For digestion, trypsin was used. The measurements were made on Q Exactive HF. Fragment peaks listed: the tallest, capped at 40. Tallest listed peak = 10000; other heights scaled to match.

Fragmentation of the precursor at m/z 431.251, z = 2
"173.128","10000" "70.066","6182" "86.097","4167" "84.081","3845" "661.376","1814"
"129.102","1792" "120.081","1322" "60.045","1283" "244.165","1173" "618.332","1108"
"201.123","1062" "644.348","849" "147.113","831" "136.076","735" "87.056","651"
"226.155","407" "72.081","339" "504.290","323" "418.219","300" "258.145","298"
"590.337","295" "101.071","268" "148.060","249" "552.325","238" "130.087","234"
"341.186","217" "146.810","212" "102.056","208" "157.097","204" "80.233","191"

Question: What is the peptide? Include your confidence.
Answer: SLFRNPK
Confidence in the match: very strong, 98%

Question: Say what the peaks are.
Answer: 60.05 is a1 | 70.07 is immonium P | 84.08 is immonium K-NH3 | 86.10 is immonium L/I | 87.06 is immonium N | 120.08 is immonium F | 129.10 is y1-H2O | 130.09 is y1-NH3 | 147.11 is y1 | 173.13 is a2 | 201.12 is b2 | 226.16 is y2-H2O | 244.17 is y2 | 418.22 is internal-FRN | 504.29 is b4 | 590.34 is a5 | 618.33 is b5 | 644.35 is y5-NH3 | 661.38 is y5